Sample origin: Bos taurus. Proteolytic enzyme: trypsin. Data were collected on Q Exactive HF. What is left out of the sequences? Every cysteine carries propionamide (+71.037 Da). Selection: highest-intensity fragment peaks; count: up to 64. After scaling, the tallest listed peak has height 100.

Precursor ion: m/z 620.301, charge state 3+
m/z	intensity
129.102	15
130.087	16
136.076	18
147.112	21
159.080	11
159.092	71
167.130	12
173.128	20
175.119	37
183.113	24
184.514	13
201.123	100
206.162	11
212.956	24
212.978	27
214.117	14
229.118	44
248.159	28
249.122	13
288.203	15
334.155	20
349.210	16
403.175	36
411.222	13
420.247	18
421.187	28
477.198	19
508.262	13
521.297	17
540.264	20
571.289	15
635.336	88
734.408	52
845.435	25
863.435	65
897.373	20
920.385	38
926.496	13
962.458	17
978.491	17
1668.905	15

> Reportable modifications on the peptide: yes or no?
No modifications to list.

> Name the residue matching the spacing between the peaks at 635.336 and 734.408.
The residue mass of valine (V) is 99.068, which matches the gap of 99.072.

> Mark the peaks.
147.112 = y1; 248.159 = y2; 349.210 = y3; 420.247 = y4; 521.297 = y5; 635.336 = y6; 734.408 = y7; 863.435 = y8; 421.187 = b3; 897.373 = b7; 129.102 = y1-H2O; 130.087 = y1-NH3; 845.435 = y8-H2O; 403.175 = b3-H2O; 201.123 = int VE-CO; 214.117 = int VN; 229.118 = int VE; 334.155 = int WF; 477.198 = int FVDD; 159.092 = W immonium

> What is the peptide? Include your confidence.
FSWFVDDVEVNTATTK (99%)

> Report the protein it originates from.
Ig-like domain-containing protein (A0A3Q1M3L6), residues 181 to 196.

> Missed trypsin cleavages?
Count: 0.

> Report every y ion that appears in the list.
y1, y2, y3, y4, y5, y6, y7 and y8.